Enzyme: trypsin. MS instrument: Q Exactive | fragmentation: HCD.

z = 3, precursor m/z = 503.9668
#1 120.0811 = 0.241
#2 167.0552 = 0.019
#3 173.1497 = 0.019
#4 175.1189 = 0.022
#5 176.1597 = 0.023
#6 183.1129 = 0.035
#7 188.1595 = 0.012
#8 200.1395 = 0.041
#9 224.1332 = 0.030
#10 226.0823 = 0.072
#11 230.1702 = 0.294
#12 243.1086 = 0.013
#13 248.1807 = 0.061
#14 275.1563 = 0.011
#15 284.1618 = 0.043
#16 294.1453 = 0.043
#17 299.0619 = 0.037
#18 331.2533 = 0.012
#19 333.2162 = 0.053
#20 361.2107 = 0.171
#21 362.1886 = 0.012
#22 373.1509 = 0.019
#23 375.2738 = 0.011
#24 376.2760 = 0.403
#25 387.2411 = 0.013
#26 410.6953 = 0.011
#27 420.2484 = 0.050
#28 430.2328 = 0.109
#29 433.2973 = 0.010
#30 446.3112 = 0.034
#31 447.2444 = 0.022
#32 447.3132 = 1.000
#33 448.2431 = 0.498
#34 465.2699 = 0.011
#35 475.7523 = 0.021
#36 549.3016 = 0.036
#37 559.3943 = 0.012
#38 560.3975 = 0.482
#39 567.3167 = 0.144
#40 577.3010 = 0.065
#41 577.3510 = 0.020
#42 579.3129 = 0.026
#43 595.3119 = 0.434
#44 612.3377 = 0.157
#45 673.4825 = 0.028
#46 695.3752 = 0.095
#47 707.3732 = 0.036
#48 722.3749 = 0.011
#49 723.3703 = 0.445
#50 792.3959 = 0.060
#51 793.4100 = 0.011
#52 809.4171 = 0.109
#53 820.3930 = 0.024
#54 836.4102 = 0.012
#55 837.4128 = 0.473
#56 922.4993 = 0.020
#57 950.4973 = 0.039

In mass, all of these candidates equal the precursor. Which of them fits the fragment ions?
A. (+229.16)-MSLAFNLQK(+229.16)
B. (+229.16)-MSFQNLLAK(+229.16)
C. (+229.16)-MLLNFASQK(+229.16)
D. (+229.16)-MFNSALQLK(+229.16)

Option B: (+229.16)-MSFQNLLAK(+229.16).

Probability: 0.99
Peak assignments:
y1 +K(+229.16)	376.28
y2 +A	447.31
y3 +L	560.40
y4 +L	673.48
b1 +(+229.16)-M	361.21
b2 +S	448.24
b3 +F	595.31
b4 +Q	723.37
b5 +N	837.41
b6 +L	950.50
b2-18	430.23
b3-18	577.30
b5-17	820.39
a1	333.22
a2	420.25
a3	567.32
a4	695.38
a5	809.42
a6	922.50
internal QN	243.11
imm F	120.08
intact tag	230.17